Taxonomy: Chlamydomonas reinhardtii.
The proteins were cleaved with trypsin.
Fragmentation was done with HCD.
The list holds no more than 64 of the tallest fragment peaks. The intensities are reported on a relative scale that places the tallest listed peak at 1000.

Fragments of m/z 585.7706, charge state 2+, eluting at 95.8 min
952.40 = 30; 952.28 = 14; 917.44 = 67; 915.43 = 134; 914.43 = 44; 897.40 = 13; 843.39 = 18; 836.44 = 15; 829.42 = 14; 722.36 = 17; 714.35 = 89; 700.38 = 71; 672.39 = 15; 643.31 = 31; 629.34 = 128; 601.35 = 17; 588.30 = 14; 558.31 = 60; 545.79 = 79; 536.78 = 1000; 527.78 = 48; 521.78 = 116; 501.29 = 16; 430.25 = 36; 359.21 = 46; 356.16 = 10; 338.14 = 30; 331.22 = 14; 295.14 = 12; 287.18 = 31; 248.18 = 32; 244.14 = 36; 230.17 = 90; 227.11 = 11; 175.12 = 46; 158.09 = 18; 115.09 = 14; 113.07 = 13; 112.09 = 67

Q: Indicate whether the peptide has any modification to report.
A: Yes, a TMT 6/10/11-plex tag on the N-terminus and phosphorylation on S8.

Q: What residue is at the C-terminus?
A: R (arginine).

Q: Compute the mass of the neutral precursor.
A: In daltons, 1169.527, from (m/z − 1.00728) × 2.

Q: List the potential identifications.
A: (+229.16)-EAAGAAES(+79.97)R
Posterior probability: 99%
Other contenders: nothing close

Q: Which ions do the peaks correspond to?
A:
R-NH3 immonium	112.09
y1-NH3	158.09
y1	175.12
tag ion	230.17
y2-H3PO4	244.14
a1	331.22
b1	359.21
b2	430.25
b3	501.29
p-H3PO4^2	536.78
b4	558.31
a5	601.35
b5	629.34
y7-H3PO4	643.31
a6	672.39
b6	700.38
y8-H3PO4	714.35
b7	829.42

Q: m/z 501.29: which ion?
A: Ion b3 is the peak at m/z 501.29: the first 3 residues (EAA), charge 1+.

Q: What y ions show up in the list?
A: y1.